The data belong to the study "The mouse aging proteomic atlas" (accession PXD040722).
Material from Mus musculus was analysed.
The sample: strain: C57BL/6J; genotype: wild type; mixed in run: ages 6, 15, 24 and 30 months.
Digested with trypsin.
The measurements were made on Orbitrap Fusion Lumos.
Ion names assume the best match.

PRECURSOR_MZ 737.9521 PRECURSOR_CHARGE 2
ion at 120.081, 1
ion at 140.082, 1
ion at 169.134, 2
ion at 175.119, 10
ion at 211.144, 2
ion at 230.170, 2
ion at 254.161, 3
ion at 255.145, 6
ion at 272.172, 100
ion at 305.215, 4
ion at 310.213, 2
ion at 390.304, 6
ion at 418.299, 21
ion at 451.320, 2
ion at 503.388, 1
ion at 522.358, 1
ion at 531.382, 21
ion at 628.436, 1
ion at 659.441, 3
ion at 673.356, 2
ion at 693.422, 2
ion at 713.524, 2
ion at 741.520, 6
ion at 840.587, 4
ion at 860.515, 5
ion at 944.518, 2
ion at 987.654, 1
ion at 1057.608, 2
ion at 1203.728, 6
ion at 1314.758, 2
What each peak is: y1+ (175.119), y2+ (272.172), y8+ (944.518), y9+ (1057.608), b1+ (418.299), b2+ (531.382), b3+ (628.436), b4+ (741.520), b5+ (840.587), b6+ (987.654), b8+ (1203.728), y2-H2O+ (254.161), y2-NH3+ (255.145), a1+ (390.304), a2+ (503.388), a4+ (713.524), internal LP (211.144), internal PLV (310.213), internal PLVFTD (673.356), imm(F) (120.081), cleaved tag (305.215)
Candidates, best first:
1. [TMTpro]-ILPLVFTDPR: 99%
Mass error: +1.1 ppm | Intensity explained: 91% | Bond coverage: 8 of 9 | From protein: Flavin-containing monooxygenase 5 (Fmo5, P97872) | Protein positions: 449-458 | Observed mass: 1473.890 Da | Cleavage: one end was not made by the enzyme